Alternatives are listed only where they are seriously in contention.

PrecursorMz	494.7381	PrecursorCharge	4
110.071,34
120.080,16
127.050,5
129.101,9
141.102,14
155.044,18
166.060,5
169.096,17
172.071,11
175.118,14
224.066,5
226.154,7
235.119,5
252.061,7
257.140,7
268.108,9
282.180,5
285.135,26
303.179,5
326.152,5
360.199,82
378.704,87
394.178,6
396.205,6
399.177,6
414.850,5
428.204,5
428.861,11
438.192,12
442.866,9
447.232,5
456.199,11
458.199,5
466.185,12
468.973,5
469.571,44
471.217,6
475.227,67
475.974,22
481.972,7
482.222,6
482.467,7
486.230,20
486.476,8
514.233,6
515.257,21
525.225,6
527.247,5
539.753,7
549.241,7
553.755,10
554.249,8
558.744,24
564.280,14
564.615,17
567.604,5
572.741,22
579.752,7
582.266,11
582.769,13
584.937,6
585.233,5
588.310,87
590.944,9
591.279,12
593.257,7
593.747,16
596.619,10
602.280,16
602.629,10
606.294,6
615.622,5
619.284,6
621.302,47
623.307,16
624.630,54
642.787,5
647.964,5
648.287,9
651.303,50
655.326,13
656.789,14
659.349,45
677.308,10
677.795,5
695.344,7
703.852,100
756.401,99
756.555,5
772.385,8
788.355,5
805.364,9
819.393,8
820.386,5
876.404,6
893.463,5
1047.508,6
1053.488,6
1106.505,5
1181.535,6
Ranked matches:
#1 NGNFHPKQC[Carbamidomethyl]HPALDGQR [0.99]
Mods: carbamidomethylation on C9 | Theoretical neutral mass: 1974.9231 Da | Bond coverage: 16 of 16 | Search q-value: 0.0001 | Precursor neutral mass: 1974.923 Da | Stretches of unproven order: none
Matched peaks:
175.12,y1
303.18,y2
360.20,y3
475.23,y4
588.31,y5
659.35,y6
756.40,y7
378.70,y7++
893.46,y8
447.23,y8++
1053.49,y9
527.25,y9++
591.28,y10++
655.33,y11++
703.85,y12++
469.57,y12+++
772.39,y13++
515.26,y13+++
564.28,y14+++
621.30,y16+++
172.07,b2
458.20,y4-NH3
582.27,y10-H2O++
582.77,y10-NH3++
695.34,y12-NH3++
155.04,b2-NH3
268.11,b3-H2O
141.10,internal PA-CO
169.10,internal PA
226.15,internal PK
235.12,internal HP
257.14,internal FH-CO
282.18,internal PAL
285.14,internal FH
399.18,internal NFH
456.20,internal GNFH
466.19,internal C[Carbamidomethyl]HPA
554.25,internal KQC[Carbamidomethyl]H
651.30,internal PKQC[Carbamidomethyl]H
110.07,H immonium
120.08,F immonium
564.62,y14+++ 13C

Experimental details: The sample was sourced from Homo sapiens. Enzymatic digestion was performed using trypsin. Precursors were fragmented using HCD; instrument: Orbitrap Eclipse.